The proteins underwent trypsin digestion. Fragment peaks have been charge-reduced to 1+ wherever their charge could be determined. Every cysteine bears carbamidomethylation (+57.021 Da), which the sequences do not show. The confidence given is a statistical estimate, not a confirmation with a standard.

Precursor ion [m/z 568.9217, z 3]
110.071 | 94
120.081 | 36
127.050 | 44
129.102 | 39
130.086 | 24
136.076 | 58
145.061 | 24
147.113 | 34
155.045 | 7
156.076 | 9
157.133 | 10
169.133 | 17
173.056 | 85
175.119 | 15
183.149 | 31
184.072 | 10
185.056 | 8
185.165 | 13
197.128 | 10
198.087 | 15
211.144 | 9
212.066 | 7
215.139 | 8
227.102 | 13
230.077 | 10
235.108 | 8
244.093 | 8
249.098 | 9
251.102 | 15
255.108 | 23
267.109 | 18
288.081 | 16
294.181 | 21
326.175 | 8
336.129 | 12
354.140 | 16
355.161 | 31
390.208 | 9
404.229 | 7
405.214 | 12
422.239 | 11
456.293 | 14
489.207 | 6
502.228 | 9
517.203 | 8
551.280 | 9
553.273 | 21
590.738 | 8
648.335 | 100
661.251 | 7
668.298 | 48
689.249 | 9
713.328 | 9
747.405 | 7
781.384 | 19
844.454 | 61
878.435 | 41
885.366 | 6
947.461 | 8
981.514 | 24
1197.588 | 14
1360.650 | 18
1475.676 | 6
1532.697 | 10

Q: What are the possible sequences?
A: GN(+0.98)GDYSEHPVPEQFK - firm, 98%

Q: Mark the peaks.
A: imm. H (110.071), imm. F (120.081), y1-H2O (129.102), y1-NH3 (130.086), imm. Y (136.076), a2 (145.061), y1 (147.113), b2-H2O (155.045), int(PV-CO) (169.133), b2 (173.056), int(PV) (197.128), b3-H2O (212.066), int(PE) (227.102), b3 (230.077), int(EH-H2O) (249.098), int(YS) (251.102), int(EH) (267.109), int(N(+0.98)GD) (288.081), y2 (294.181), int(SEH-H2O) (336.129), int(SEH) (354.140), int(PEQ) (355.161), y3-H2O (404.229), y3-NH3 (405.214), y3 (422.239), int(PEQF) (502.228), int(YSEH) (517.203), y4 (551.280), y5 (648.335), y6 (747.405), y7 (844.454), y8 (981.514), y10 (1197.588), y11 (1360.650), y12 (1475.676), y13 (1532.697)

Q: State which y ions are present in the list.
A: y1, y2, y3, y4, y5, y6, y7, y8, y10, y11, y12 and y13.

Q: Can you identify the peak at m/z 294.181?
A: Peak at m/z 294.181, assigned y2: the last 2 residues (FK), charge 1+.